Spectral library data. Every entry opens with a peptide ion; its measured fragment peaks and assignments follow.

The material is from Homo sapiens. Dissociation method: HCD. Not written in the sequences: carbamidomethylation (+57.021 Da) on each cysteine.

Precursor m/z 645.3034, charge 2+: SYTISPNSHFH
110.073: 703 "H immonium"
127.088: 939
136.077: 1118 "Y immonium"
156.078: 1456 "y_1+"
169.135: 544
187.146: 3127 "int TI-CO"
201.125: 596 "int IS"
215.141: 1313 "int TI"
223.110: 10000 "a_2+"
251.105: 4775 "b_2+"
265.121: 623 "int YT"
285.137: 694 "y_2-H2O+"
302.174: 921 "int TIS"
303.148: 939 "y_2+"
306.148: 651
334.143: 5312 "b_3-H2O+"
352.153: 4648 "b_3+"
369.673: 1329 "y_6++"
413.189: 1771 "y_7++"
419.233: 1366
436.196: 790 "int PNSH"
440.207: 935 "y_3+"
447.228: 1075 "b_4-H2O+"
505.218: 696
511.249: 795 "y_9-H2O++"
523.231: 944
527.241: 972 "y_4+"
555.273: 537
583.267: 1587 "int PNSHF"
641.283: 651 "y_5+"
642.299: 801
670.300: 2371
738.339: 6650 "y_6+"
807.357: 916 "y_7-H2O+"
808.735: 2401
809.067: 3608
809.400: 2267
825.370: 8682 "y_7+"
938.455: 2705 "y_8+"
1039.504: 2844 "y_9+"
Confidence: 99%

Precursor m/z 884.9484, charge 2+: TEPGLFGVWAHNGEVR
155.083: 1404 "int PG"
172.110: 530
175.121: 1060 "y_1+"
203.105: 963 "a_2+"
231.100: 988 "b_2+"
232.143: 4661
240.173: 672
268.168: 1985 "int PGL"
274.190: 1526 "y_2+"
347.171: 622
351.206: 379
387.242: 939
415.238: 721 "int PGLF"
444.265: 451
460.257: 472 "y_4+"
472.260: 831 "int PGLFG"
498.261: 556 "b_5+"
543.335: 900
571.330: 1248 "int PGLFGV"
574.300: 1163 "y_5+"
636.325: 850 "y_11++"
636.826: 873 "y_11++ 13C"
641.310: 1236
692.867: 360 "y_12++"
711.359: 2386 "y_6+"
757.412: 391
760.903: 373 "y_14-H2O++"
761.394: 725 "y_14-NH3++"
769.904: 8955 "y_14++"
770.405: 10000 "y_14++ 13C"
782.396: 2776 "y_7+"
866.385: 806
867.378: 2212
968.478: 5024 "y_8+"
1067.547: 956 "y_9+"
1124.571: 3691 "y_10+"
1266.625: 361
1271.642: 2480 "y_11+"
1441.737: 370 "y_13+"
1538.799: 746 "y_14+"
Confidence: 99%

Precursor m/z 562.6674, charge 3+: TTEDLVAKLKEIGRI
101.071: 1572
102.055: 3252 "E immonium"
104.053: 2098
110.072: 3738
120.081: 9126
129.102: 9614
130.086: 8564
136.076: 5381
137.116: 10000
143.118: 1761 "int VA-CO"
157.097: 4167
171.113: 1904 "int VA"
173.129: 2622
175.107: 8301 "a_2+"
181.139: 1685
183.113: 1475
185.092: 4426 "b_2-H2O+"
185.165: 1486
200.140: 2275 "int AK"
201.124: 6055 "int DL-CO"
203.103: 6572 "b_2+"
229.119: 3435 "int DL"
245.076: 1970 "int ED"
345.224: 1676 "y_3+"
358.161: 2043 "int EDL"
458.307: 2502 "y_4+"
514.336: 3843 "y_9++"
541.985: 2062
587.350: 3538 "y_5+"
620.413: 2698 "y_11++"
677.925: 5796 "y_12++"
685.911: 2148
715.447: 4636 "y_6+"
716.430: 1560
733.441: 2225 "y_13-H2O++"
742.446: 8413 "y_13++"
792.968: 2097 "y_14++"
828.532: 4307 "y_7+"
956.625: 1921 "y_8+"
1027.660: 3120 "y_9+"
Confidence: 99%